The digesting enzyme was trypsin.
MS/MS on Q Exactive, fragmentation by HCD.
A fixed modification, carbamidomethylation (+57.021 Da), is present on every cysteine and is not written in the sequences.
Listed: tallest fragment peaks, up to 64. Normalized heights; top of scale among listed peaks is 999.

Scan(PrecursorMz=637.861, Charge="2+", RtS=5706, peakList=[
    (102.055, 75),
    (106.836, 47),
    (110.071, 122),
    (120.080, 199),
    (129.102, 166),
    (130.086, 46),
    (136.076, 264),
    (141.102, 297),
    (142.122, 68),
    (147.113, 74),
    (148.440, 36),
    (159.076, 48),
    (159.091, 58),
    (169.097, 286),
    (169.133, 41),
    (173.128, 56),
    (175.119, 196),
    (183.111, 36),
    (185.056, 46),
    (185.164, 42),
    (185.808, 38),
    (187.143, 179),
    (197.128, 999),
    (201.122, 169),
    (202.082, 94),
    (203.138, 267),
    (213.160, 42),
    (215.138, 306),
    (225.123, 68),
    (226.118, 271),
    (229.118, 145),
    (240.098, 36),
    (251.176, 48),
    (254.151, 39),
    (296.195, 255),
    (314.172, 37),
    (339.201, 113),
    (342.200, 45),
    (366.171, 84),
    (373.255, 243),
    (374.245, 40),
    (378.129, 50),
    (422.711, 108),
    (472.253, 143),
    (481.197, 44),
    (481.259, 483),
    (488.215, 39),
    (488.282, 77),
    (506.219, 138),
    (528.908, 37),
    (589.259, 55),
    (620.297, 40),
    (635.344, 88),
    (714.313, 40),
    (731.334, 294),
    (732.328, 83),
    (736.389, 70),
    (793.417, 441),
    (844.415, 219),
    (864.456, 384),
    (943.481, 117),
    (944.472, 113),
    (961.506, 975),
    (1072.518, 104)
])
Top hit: ITVPAGTFDVVR
How sure: 0.99
Close rivals: nothing close
Modifications: none | Formula: C58H95N15O17 | Calculated monoisotopic mass: 1273.7030 Da | Share of listed intensity explained: 65% | Cleavages seen: 9 of 11 | Measured neutral mass: 1273.707 Da
Interpreted peaks: 197.128 b2-H2O, 961.506 y9, 481.259 y9++, 793.417 y7, 864.456 y8, 215.138 b2, 141.102 int. PA-CO, 169.097 int. PA, 226.118 int. PAG, 296.195 b3-H2O, 373.255 y3, 120.080 immonium F, 175.119 y1, 187.143 a2, 201.122 int. TV, 472.253 y9-H2O++, 944.472 y9-NH3, 635.344 y5, 488.282 y4, 736.389 y6, 173.128 int. TV-CO, 589.259 int. PAGTFD, 159.076 int. GT, 314.172 int. DVV, 183.111 int. TV-H2O